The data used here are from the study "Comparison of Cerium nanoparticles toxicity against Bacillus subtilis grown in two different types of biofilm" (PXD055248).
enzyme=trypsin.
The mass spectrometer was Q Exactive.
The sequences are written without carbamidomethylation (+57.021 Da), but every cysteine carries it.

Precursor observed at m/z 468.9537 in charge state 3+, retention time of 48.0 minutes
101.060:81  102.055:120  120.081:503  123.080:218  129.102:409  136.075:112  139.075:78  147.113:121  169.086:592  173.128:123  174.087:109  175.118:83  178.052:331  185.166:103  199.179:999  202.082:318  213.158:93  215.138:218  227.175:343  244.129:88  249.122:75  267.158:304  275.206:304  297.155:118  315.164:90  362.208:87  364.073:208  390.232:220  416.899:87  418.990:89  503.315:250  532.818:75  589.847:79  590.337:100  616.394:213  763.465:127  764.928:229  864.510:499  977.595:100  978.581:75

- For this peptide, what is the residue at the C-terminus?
  K (lysine).

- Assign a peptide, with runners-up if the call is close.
  LINSITFLIDKK (prob. 0.99)

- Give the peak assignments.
  147.113 is y1, 275.206 is y2, 390.232 is y3, 503.315 is y4, 616.394 is y5, 763.465 is y6, 864.510 is y7, 977.595 is y8, 532.818 is y9²⁺, 227.175 is b2, 129.102 is y1-H2O, 199.179 is a2, 174.087 is internal-NS-CO, 202.082 is internal-NS, 215.138 is internal-IT, 244.129 is internal-DK, 249.122 is internal-TF, 297.155 is internal-INS-H2O, 315.164 is internal-INS, 120.081 is F immonium

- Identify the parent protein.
  Putative lipoprotein YvcA (yvcA, O06965), residues 228 to 239.

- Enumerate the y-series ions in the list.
  y1, y2, y3, y4, y5, y6, y7, y8 and y9.